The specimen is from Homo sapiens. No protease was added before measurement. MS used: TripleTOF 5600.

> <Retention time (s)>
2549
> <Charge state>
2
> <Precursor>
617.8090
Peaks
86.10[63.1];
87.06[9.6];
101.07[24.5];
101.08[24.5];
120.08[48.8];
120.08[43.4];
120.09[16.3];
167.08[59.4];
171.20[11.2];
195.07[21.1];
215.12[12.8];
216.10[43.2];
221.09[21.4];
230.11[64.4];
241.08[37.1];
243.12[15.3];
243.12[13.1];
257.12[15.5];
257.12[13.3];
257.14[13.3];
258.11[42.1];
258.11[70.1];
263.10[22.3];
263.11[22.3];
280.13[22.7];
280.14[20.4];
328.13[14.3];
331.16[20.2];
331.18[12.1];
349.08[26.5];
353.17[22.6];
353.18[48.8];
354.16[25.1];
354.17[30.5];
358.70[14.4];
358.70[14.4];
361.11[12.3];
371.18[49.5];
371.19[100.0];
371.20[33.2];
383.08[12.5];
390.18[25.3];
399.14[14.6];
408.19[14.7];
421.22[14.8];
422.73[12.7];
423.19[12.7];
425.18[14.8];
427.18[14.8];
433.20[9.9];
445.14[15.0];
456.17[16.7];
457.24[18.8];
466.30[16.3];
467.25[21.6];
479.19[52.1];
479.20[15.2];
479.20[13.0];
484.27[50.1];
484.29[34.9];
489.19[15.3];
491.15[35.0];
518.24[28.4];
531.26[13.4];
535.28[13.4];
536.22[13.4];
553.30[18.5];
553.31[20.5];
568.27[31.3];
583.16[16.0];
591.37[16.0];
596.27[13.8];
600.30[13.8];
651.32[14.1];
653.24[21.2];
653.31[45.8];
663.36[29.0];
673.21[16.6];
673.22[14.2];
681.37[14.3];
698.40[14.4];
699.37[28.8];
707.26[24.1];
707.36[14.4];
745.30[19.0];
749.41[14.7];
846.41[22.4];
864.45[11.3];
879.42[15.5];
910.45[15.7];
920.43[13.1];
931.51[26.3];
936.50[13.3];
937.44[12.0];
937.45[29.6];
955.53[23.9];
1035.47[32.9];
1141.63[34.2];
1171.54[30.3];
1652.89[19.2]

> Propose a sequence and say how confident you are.
#1 QELLSQQQNF	confident, 99%

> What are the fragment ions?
{"86.10": "imm. L/I", "87.06": "imm. N", "120.08": "imm. F", "230.11": "a2", "241.08": "b2-NH3", "258.11": "b2", "263.10": "y2-NH3", "280.13": "y2", "353.18": "b3-H2O", "354.17": "b3-NH3", "371.19": "b3", "408.19": "y3", "457.24": "int LSQQ", "467.25": "b4-NH3", "484.27": "b4", "553.30": "b5-H2O", "699.37": "b6", "846.41": "y7-H2O"}

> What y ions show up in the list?
y2 and y3.

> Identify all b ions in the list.
b2, b3, b4 and b6.